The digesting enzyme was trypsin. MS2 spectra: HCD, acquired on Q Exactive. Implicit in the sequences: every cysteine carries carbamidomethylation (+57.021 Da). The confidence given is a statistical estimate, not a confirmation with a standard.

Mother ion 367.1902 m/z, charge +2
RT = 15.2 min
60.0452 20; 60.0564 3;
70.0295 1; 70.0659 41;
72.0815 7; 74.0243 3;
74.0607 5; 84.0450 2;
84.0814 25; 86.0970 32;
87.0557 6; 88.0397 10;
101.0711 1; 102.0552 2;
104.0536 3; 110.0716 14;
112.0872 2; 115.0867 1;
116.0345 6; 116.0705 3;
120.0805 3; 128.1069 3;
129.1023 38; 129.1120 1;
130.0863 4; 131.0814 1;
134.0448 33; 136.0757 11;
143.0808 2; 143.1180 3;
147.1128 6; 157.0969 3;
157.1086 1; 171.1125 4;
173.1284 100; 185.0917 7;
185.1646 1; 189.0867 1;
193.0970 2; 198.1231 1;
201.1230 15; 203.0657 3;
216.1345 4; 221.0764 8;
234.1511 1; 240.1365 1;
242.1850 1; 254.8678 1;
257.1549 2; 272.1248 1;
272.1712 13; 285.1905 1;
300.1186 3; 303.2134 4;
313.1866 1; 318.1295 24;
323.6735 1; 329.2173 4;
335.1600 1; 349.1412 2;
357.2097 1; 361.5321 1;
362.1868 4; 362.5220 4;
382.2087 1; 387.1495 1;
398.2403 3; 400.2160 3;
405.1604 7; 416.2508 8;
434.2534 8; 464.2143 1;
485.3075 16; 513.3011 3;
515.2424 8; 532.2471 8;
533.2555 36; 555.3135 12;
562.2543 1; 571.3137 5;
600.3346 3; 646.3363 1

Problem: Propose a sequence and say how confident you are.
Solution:
* SLKSPSD 0.99

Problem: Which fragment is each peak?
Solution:
m/z 134.0448: y1
m/z 221.0764: y2
m/z 318.1295: y3
m/z 405.1604: y4
m/z 533.2555: y5
m/z 646.3363: y6
m/z 323.6735: y6(2+)
m/z 201.1230: b2
m/z 329.2173: b3
m/z 416.2508: b4
m/z 513.3011: b5
m/z 257.1549: b5(2+)
m/z 600.3346: b6
m/z 116.0345: y1-H2O
m/z 203.0657: y2-H2O
m/z 300.1186: y3-H2O
m/z 387.1495: y4-H2O
m/z 515.2424: y5-H2O
m/z 398.2403: b4-H2O
m/z 60.0452: a1
m/z 173.1284: a2
m/z 485.3075: a5
m/z 157.0969: internal SP-CO
m/z 185.0917: internal SP
m/z 198.1231: internal KS-H2O
m/z 216.1345: internal KS
m/z 242.1850: internal LK
m/z 272.1248: internal SPS
m/z 313.1866: internal KSP
m/z 400.2160: internal KSPS
m/z 70.0659: Imm-P
m/z 84.0814: Imm-K-NH3
m/z 86.0970: Imm-L/I
m/z 88.0397: Imm-D

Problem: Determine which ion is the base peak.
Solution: The annotation at m/z 173.1284 is a2, which stands for the first 2 residues (SL), charge 1+, minus CO.

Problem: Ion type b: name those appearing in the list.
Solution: b2, b3, b4, b5 and b6.